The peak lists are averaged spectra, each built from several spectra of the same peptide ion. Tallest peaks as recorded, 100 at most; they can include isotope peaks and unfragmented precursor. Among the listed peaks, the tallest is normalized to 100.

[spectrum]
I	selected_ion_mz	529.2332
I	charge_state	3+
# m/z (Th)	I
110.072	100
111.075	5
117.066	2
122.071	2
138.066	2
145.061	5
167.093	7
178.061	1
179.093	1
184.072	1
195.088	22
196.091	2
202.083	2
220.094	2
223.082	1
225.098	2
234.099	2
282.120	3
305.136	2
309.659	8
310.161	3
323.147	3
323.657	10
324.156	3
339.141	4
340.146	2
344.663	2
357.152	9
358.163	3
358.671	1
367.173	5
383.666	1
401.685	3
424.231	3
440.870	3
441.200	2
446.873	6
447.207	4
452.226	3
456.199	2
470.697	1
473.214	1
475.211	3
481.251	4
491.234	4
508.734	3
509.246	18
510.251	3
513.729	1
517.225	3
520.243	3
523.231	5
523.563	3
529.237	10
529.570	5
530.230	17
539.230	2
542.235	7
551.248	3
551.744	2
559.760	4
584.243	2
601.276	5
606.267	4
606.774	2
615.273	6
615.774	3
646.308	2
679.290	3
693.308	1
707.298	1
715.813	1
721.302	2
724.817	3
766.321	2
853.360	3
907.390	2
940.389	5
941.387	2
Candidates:
  HGSGLGHSSSHGQHGSG - 99%
PTMs: none
Elemental formula: C62H92N26O24
Theoretical neutral mass: 1584.6778 Da
Cleavages seen: 14 of 16
Taxon: Homo sapiens
Explained peaks: [(220.094, "y3 +GSG"), (357.152, "y4 +H"), (542.235, "y6 +GQ"), (679.290, "y7 +H"), (766.321, "y8 +S"), (383.666, "y8²⁺"), (853.360, "y9 +S"), (940.389, "y10 +S"), (470.697, "y10²⁺"), (539.230, "y11²⁺ +H"), (724.817, "y16²⁺"), (195.088, "b2 +HG"), (282.120, "b3 +S"), (339.141, "b4 +G"), (452.226, "b5 +L"), (509.246, "b6 +G"), (646.308, "b7 +H"), (323.657, "b7²⁺"), (367.173, "b8²⁺ +S"), (551.248, "b12²⁺"), (615.273, "b13²⁺ +Q"), (145.061, "y2-H2O"), (202.083, "y3-H2O"), (715.813, "y16-H2O²⁺"), (491.234, "b6-H2O"), (358.163, "b8-H2O²⁺"), (401.685, "b9-H2O²⁺"), (513.729, "b11-H2O²⁺"), (606.267, "b13-H2O²⁺"), (167.093, "a2"), (424.231, "a5"), (481.251, "a6"), (523.231, "parent-H2O³⁺"), (529.237, "parent³⁺"), (225.098, "internal HS"), (323.147, "internal HGQ"), (110.072, "Imm-H"), (111.075, "Imm-H isotope"), (196.091, "b2 isotope"), (324.156, "b7²⁺ isotope"), (340.146, "b4 isotope"), (358.671, "b8-H2O²⁺ isotope"), (510.251, "b6 isotope"), (523.563, "parent-H2O³⁺ isotope"), (529.570, "parent³⁺ isotope"), (551.744, "b12²⁺ isotope"), (606.774, "b13-H2O²⁺ isotope"), (615.774, "b13²⁺ isotope"), (941.387, "y10 isotope")]

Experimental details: Organism of origin: Homo sapiens. Precursor fragmentation: HCD.